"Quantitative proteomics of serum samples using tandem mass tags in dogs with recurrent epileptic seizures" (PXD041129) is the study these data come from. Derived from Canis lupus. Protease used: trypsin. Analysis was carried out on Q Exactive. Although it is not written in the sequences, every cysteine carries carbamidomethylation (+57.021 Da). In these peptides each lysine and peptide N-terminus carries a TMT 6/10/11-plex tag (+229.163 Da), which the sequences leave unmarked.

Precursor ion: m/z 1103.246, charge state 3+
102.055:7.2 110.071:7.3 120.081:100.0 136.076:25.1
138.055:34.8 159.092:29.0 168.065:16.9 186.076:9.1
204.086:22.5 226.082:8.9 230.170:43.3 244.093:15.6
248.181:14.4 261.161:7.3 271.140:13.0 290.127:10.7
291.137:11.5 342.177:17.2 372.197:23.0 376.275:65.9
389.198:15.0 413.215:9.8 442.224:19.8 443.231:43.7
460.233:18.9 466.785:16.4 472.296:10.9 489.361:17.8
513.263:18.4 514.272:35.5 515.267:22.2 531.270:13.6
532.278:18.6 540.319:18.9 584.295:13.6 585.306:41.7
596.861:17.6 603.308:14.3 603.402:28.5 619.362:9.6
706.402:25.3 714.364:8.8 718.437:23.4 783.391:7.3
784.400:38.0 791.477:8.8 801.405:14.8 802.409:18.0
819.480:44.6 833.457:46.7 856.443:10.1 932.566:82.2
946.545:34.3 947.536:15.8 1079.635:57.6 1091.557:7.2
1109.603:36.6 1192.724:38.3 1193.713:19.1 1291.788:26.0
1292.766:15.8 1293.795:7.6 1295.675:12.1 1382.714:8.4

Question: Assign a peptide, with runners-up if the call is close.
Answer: LEFSLLFLVFDENESWYIDDNIK (99%)

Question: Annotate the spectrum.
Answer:
102.055: immonium E
120.081: immonium F
136.076: immonium Y
159.092: immonium W
226.082: int EN-H2O
230.170: whole tag
244.093: int EN
261.161: int LF
376.275: y1
472.296: b2
489.361: y2
603.402: y3
619.362: b3
706.402: b4
718.437: y4
819.480: b5
833.457: y5
932.566: b6
946.545: y6
1079.635: b7
1109.603: y7
1192.724: b8
1291.788: b9
1295.675: y8
1382.714: y9

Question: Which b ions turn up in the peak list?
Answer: b2, b3, b4, b5, b6, b7, b8 and b9.

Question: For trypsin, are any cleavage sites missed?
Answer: No missed sites.